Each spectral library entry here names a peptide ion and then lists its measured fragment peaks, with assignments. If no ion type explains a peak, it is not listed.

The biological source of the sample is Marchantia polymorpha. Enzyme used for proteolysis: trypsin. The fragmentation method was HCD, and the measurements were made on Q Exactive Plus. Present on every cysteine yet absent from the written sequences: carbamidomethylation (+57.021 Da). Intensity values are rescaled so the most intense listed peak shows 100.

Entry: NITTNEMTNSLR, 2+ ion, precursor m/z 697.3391
• 102.055;6 "immonium E"
• 173.128;10 "internal SL-CO"
• 175.119;18 "y1"
• 183.112;14 "internal SL-H2O"
• 200.139;100 "a2"
• 201.122;13 "internal SL"
• 201.140;6 "a2 iso1"
• 202.081;7 "internal NS"
• 203.102;5 "internal TT"
• 216.097;5 "internal TN"
• 226.081;6 "internal NE-H2O"
• 228.134;33 "b2"
• 244.092;19 "internal NE"
• 329.180;11 "b3"
• 375.235;5 "y3"
• 489.279;5 "y4"
• 590.321;11 "y5"
• 721.365;23 "y6"
• 850.408;15 "y7"
• 964.449;31 "y8"
• 1065.490;30 "y9"
• 1149.510;5 "y10-NH3"
• 1166.544;79 "y10"
Estimated confidence: 99%

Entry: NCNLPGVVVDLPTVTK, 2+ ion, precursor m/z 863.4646
• 129.102;2 "y1-H2O"
• 147.113;2 "y1"
• 155.081;8 "internal PG"
• 247.086;2 "a2"
• 248.160;3 "y2"
• 254.150;3 "internal PGV"
• 258.054;4 "b2-NH3"
• 268.164;7 "internal LPG"
• 275.080;60 "b2"
• 325.188;3 "internal NLP"
• 353.217;4 "internal PGVV"
• 372.095;5 "b3-NH3"
• 388.166;3 "internal CNL"
• 389.122;55 "b3"
• 474.209;10 "a4"
• 485.178;4 "b4-NH3"
• 502.206;34 "b4"
• 545.328;24 "y5"
• 567.311;4 "internal PGVVVD"
• 612.861;6 "y12++"
• 658.412;13 "y6"
• 755.354;3 "b7"
• 773.437;8 "y7"
• 872.505;9 "y8"
• 971.573;14 "y9"
• 1070.641;3 "y10"
• 1127.673;5 "y11"
• 1224.716;100 "y12"
• 1337.809;5 "y13"
• 1451.840;4 "y14"
Estimated confidence: 99%

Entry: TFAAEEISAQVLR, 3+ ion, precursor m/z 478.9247
• 101.071;12 "immonium Q"
• 102.055;11 "immonium E"
• 115.087;7 "internal AA-CO"
• 120.081;20 "immonium F"
• 131.081;11 "internal SA-CO"
• 143.081;12 "internal AA"
• 158.093;3 "y1-NH3"
• 159.076;11 "internal SA"
• 173.092;4 "internal AE-CO"
• 175.119;27 "y1"
• 183.112;5 "internal IS-H2O"
• 200.103;5 "internal AQ"
• 201.087;10 "internal AE"
• 201.123;5 "internal IS"
• 219.112;5 "internal FA"
• 221.128;57 "a2"
• 241.080;4 "internal EE-H2O"
• 249.123;23 "b2"
• 258.167;7 "y4++"
• 259.091;10 "internal EE"
• 271.176;6 "y2-NH3"
• 272.123;7 "internal AAE"
• 287.134;6 "internal SAQ"
• 288.203;16 "y2"
• 290.147;3 "internal FAA"
• 293.687;3 "y5++"
• 299.169;3 "internal AQV"
• 320.160;15 "b3"
• 330.129;10 "internal AEE"
• 387.271;34 "y3"
• 391.196;9 "b4"
• 401.166;9 "internal AAEE"
• 492.246;4 "a5"
• 497.320;4 "y4-H2O"
• 498.304;11 "y4-NH3"
• 502.225;8 "b5-H2O"
• 515.328;49 "y4"
• 520.240;10 "b5"
• 586.366;43 "y5"
• 621.285;4 "a6"
• 631.270;12 "b6-H2O"
• 649.283;14 "b6"
• 655.385;5 "y6-H2O"
• 656.374;6 "y6-NH3"
• 673.398;100 "y6"
• 786.477;11 "y7"
• 915.515;5 "y8"
Estimated confidence: 99%